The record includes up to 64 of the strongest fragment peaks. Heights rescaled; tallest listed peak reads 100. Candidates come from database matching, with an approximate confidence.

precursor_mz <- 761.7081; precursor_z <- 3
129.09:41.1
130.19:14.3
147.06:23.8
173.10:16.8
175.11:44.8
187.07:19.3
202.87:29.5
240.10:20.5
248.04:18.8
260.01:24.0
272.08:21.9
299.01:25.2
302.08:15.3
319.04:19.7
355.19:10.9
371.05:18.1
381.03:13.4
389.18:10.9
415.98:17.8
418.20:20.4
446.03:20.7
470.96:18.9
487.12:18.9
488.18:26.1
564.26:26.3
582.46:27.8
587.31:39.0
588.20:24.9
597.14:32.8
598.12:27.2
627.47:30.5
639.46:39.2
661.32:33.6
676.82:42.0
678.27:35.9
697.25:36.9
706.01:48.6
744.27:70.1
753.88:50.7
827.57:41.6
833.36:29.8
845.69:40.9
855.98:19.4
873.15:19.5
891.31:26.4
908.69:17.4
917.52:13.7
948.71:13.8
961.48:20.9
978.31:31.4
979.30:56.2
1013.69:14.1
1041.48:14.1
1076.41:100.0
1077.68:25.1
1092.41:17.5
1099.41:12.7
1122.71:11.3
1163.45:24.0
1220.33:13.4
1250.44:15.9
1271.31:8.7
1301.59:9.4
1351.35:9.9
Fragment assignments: 147.06 [y1], 248.04 [y2], 319.04 [y3], 706.01 [y7], 891.31 [y9], 446.03 [y9++], 978.31 [y10], 1041.48 [y20++], 202.87 [b2], 260.01 [b3], 597.14 [b11++], 697.25 [b13++], 753.88 [b14++], 129.09 [y1-H2O], 302.08 [y3-NH3], 371.05 [b4-H2O], 175.11 [a2], 389.18 [b4 or y8++]
Top hit: SDGEDLKDKGFISNASTAQATK - 0.99
PTMs: none
Theoretical neutral mass: 2282.1026 Da
Precursor mass error: -0.1 ppm
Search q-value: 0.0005

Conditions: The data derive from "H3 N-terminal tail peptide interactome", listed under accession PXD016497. This one is from Xenopus laevis. Sample conditions: material: egg extract; extract: biotinylated H3.3 N-terminal tail peptide pull-down, streptavidin beads. The proteins were cleaved with trypsin. Fragmentation by HCD; spectra measured on Orbitrap Fusion. Fragment tolerance: 0.5 m/z.